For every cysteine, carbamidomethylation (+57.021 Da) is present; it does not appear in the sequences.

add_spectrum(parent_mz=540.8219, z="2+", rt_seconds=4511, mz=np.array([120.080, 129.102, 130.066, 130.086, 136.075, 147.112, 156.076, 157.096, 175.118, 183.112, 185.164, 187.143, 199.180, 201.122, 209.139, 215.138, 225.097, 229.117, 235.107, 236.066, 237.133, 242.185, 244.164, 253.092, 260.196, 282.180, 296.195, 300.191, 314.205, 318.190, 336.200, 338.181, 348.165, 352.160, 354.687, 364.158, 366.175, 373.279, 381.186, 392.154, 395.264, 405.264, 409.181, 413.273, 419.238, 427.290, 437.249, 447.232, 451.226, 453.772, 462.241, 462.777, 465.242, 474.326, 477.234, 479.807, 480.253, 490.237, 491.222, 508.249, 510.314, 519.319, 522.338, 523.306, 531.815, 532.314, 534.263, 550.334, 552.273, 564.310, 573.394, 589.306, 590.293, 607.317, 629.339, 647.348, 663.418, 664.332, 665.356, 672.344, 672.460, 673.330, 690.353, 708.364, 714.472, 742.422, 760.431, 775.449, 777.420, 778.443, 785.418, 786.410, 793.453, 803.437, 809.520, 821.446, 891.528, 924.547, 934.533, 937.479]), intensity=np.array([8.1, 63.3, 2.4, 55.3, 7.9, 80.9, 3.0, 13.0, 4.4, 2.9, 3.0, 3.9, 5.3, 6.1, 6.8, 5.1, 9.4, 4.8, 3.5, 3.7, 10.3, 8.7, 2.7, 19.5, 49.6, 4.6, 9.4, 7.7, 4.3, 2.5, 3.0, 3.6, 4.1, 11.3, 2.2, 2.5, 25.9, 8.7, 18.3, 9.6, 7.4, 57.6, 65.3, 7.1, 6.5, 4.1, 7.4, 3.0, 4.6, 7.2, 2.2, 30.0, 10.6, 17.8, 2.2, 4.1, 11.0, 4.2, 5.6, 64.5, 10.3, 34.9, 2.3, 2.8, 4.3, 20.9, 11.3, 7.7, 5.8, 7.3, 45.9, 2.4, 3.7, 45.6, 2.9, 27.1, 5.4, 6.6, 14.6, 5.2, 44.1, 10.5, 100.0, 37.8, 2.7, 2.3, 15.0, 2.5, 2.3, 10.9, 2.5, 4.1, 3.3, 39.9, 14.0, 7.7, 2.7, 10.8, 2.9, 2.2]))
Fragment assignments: 147.112 y1, 260.196 y2, 373.279 y3, 474.326 y4, 573.394 y5, 672.460 y6, 809.520 y7, 405.264 y7^2, 924.547 y8, 462.777 y8^2, 157.096 b1, 409.181 b3, 508.249 b4, 607.317 b5, 708.364 b6, 354.687 b6^2, 821.446 b7, 934.533 b8, 130.086 y1-17, 242.185 y2-18, 453.772 y8-18^2, 490.237 b4-18, 589.306 b5-18, 690.353 b6-18, 803.437 b7-18, 129.102 a1, 381.186 a3, 480.253 a4, 793.453 a7, 531.815 precursor-18^2, 183.112 internal VT-18, 187.143 internal TI-28, 201.122 internal VT, 209.139 internal HV-28, 215.138 internal TI, 225.097 internal DH-28, 237.133 internal HV, 253.092 internal DH, 282.180 internal VVT-18, 296.195 internal VTI-18, 300.191 internal VVT, 314.205 internal VTI, 336.200 internal HVV, 352.160 internal DHV, 413.273 internal VVTI, 427.290 internal VTII, 437.249 internal HVVT, 451.226 internal DHVV
Ranked matches: {"(carb)-LDHVVTIIK": "almost certain, 99%"}
Error: -4.3 ppm
Cleavages seen: 8 of 8
Protein match: Protein arginine N-methyltransferase 1 (PRMT1, Q99873)
Protein positions: 135-143
Species: Homo sapiens
Measured neutral mass: 1079.629 Da

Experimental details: The sample material stems from Homo sapiens. The sample: run type: fraction series; strain: HEK293; material: cells; dose: 1 mg peptide; fraction: 03. Digestion enzyme: trypsin. MS/MS fragmentation: HCD.